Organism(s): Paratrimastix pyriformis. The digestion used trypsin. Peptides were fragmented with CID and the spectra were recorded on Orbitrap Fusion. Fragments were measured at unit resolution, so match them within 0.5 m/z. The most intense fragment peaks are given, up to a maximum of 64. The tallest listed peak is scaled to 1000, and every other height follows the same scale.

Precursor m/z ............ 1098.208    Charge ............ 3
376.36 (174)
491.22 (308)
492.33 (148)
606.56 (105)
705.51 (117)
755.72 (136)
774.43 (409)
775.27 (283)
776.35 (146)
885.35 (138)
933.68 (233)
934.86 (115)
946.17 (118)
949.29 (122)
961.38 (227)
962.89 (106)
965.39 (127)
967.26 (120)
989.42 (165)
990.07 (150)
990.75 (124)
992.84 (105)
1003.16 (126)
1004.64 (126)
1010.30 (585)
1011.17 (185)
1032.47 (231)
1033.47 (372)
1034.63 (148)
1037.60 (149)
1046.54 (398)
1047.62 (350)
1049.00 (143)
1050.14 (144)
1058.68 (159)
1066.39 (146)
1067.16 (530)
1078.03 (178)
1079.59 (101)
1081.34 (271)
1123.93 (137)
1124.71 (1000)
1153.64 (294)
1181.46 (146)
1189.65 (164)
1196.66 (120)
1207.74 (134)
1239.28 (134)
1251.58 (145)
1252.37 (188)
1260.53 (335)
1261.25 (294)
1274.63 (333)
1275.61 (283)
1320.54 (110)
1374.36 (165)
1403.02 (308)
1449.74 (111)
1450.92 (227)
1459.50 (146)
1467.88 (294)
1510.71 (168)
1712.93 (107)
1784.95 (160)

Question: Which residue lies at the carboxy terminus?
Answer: K, lysine.

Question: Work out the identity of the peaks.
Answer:
- y1, 376.36
- y2, 491.22
- y3, 606.56
- y5, 774.43
- y7, 989.42
- y8, 1046.54
- y10, 1274.63
- y12, 1510.71
- y12(2+), 755.72
- b4, 705.51
- b6, 933.68
- b7, 1032.47
- b9, 1320.54
- b10, 1449.74
- b15(2+), 1010.30
- b16(2+), 1066.39
- b17(2+), 1123.93
- b20(2+), 1260.53
- b24(2+), 1459.50
- a7, 1004.64
- b6 M+1, 934.86
- y10 M+1, 1275.61

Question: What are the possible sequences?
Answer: {"(+229.16)-MVNMIDVC(+57.02)QEYVAHVLDGSQPADDK(+229.16)": "99%"}

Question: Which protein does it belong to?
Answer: Eukaryotic translation initiation factor 3 subunit F (PAPYR_5136, A0ABQ8UM62), residues 689 to 713.

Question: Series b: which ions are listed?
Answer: b4, b6, b7, b9, b10, b15, b16, b17, b20 and b24.